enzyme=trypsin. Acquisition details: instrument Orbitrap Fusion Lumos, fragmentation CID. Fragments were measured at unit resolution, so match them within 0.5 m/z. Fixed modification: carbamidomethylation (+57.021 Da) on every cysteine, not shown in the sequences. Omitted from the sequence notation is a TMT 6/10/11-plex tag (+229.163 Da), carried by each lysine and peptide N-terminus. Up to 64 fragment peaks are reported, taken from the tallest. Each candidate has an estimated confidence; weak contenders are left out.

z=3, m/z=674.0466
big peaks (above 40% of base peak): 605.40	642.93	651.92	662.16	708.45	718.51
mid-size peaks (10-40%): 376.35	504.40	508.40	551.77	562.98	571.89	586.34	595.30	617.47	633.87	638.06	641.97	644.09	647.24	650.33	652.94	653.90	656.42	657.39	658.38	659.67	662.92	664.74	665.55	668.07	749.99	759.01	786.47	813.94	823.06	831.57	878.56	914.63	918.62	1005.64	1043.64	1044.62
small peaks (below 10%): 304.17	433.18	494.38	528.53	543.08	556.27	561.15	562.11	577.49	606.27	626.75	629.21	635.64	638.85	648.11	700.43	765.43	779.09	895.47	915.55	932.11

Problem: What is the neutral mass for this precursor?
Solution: Evaluating 3 × (m/z − 1.00728) gives 2019.118 Da.

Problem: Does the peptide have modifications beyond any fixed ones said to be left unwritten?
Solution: The answer is no.

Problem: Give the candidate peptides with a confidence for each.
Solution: YGNNSLHSSLLTQK 99%

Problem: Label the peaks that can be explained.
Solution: 642.93 b10-18(2+), 605.40 y3, 708.45 b11(2+), 651.92 b10(2+), 718.51 y4, 586.34 b9-18(2+), 878.56 b6, 508.40 b7(2+), 504.40 y2, 551.77 b8(2+), 668.07 prec-18(3+), 376.35 y1, 749.99 b12-18(2+), 1005.64 y7, 595.30 b9(2+), 823.06 b13(2+), 759.01 b12(2+), 571.89 y8(2+), 831.57 y5, 918.62 y6, 765.43 b5, 494.38 y7-18(2+), 606.27 y3 M+1

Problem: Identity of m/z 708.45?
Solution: The ion b11(2+) gives the peak at m/z 708.45; it corresponds to the first 11 residues (YGNNSLHSSLL), charge 2+.

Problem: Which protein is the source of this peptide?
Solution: Zinc finger protein 28 (ZNF28, P17035), residues 192 to 205; number of other genes with the same peptide: 1.

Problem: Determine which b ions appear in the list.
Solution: b5, b6, b7, b8, b9, b10, b11, b12 and b13.